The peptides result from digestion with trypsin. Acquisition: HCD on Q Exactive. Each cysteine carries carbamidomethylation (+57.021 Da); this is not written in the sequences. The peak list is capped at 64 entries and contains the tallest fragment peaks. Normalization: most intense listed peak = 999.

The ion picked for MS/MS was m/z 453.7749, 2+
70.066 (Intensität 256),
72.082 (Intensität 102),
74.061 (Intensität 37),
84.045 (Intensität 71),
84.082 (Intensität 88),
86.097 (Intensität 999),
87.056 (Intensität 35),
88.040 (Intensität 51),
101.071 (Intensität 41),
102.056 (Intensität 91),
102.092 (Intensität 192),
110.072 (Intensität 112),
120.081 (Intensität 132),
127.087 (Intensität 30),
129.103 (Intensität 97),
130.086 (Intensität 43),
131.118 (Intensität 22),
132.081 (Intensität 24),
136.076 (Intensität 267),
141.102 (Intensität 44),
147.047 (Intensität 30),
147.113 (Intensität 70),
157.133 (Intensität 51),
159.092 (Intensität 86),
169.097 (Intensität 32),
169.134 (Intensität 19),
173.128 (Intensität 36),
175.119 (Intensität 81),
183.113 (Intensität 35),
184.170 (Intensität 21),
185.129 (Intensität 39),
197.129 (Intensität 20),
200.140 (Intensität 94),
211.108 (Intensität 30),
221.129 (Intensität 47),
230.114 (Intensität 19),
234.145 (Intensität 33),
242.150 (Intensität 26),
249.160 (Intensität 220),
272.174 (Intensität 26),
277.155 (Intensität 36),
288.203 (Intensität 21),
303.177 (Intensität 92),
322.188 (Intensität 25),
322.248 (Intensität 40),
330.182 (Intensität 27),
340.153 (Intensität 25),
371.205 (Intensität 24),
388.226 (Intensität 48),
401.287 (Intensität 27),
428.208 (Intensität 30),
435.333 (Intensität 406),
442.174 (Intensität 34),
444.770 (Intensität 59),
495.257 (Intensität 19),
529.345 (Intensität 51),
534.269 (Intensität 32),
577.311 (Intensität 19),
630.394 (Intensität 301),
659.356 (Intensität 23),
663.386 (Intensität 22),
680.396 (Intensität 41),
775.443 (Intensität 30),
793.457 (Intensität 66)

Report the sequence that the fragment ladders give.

At charge 2+, a precursor m/z of 453.7749 gives a neutral mass of 905.535 Da.

Starting from water plus a proton (19.018), the y series reads from the C-terminus:
y1 175.119: +156.101 = R
y2 288.203: +113.084 = L/I
y3 401.287: +113.084 = L/I
y4 529.345: +128.058 = Q
y5 630.394: +101.049 = T
y6 793.457: +163.063 = Y
Last y ion to MH+: 113.09 = L/I

We match the spectrum to LYTQLLR, calculated mass 905.533 Da. These steps cannot tell L from I.

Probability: 99%
Interpreted peaks: Imm-L/I (86.097), y(5) (630.394), Imm-Y (136.076), a(2) (249.160), y(1) (175.119), Imm-Q-NH3 (84.045), y(6) (793.457), parent-H2O^2 (444.770), y(4) (529.345), y(6)-H2O^2 (388.226), Imm-Q (101.071), Imm-T (74.061), b(2) (277.155), y(6)-H2O (775.443), y(3) (401.287), int QL (242.150), y(2) (288.203), int TQ (230.114)